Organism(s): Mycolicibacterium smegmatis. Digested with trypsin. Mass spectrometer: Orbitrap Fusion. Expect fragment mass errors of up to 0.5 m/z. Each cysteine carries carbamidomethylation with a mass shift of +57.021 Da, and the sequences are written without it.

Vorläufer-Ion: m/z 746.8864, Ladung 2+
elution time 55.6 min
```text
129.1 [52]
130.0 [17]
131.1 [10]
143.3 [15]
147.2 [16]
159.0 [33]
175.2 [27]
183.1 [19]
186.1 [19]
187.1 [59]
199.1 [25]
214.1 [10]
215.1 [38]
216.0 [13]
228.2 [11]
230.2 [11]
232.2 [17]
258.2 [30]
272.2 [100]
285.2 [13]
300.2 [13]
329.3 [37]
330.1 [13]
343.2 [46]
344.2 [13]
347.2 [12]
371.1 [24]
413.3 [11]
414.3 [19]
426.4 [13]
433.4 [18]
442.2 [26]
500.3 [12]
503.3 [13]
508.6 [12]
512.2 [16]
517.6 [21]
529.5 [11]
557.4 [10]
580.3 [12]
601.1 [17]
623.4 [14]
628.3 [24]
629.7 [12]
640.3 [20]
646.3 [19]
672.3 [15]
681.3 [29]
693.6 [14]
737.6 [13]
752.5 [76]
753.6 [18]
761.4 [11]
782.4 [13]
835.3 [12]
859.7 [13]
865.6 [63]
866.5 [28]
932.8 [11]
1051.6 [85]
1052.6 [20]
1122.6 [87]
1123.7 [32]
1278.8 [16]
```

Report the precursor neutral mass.
Evaluating 2 × (m/z − 1.00728) gives 1491.758 Da.

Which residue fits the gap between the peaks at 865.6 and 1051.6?
Measured gap 186.0 versus residue mass 186.1: a match to tryptophan (W).

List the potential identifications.
DVGVAWIATNHPGR, confident, 99%

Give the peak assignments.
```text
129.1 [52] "none"
130.0 [17] "none"
131.1 [10] "none"
143.3 [15] "none"
147.2 [16] "none"
159.0 [33] "Imm-W"
175.2 [27] "y1"
183.1 [19] "none"
186.1 [19] "none"
187.1 [59] "a2"
199.1 [25] "none"
214.1 [10] "y2-18"
215.1 [38] "b2"
216.0 [13] "none"
228.2 [11] "none"
230.2 [11] "none"
232.2 [17] "y2"
258.2 [30] "none"
272.2 [100] "b3"
285.2 [13] "none"
300.2 [13] "none"
329.3 [37] "y3"
330.1 [13] "none"
343.2 [46] "a4"
344.2 [13] "none"
347.2 [12] "none"
371.1 [24] "b4"
413.3 [11] "none"
414.3 [19] "a5"
426.4 [13] "none"
433.4 [18] "y8(2+)"
442.2 [26] "b5"
500.3 [12] "none"
503.3 [13] "none"
508.6 [12] "none"
512.2 [16] "none"
517.6 [21] "none"
529.5 [11] "none"
557.4 [10] "none"
580.3 [12] "y5"
601.1 [17] "none"
623.4 [14] "none"
628.3 [24] "b6"
629.7 [12] "none"
640.3 [20] "none"
646.3 [19] "none"
672.3 [15] "none"
681.3 [29] "y6"
693.6 [14] "none"
737.6 [13] "none"
752.5 [76] "y7"
753.6 [18] "y7+i"
761.4 [11] "none"
782.4 [13] "none"
835.3 [12] "none"
859.7 [13] "none"
865.6 [63] "y8"
866.5 [28] "y8+i"
932.8 [11] "none"
1051.6 [85] "y9"
1052.6 [20] "y9+i"
1122.6 [87] "y10"
1123.7 [32] "y10+i"
1278.8 [16] "y12"
```

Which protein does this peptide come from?
Glycerophosphoryl diester phosphodiesterase (glpQ1, I7GFR9), residues 253 to 266.

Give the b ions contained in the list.
b2, b3, b4, b5 and b6.

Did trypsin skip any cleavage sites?
No, none.

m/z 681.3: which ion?
m/z 681.3 is due to y6, that is, the last 6 residues (TNHPGR), charge 1+.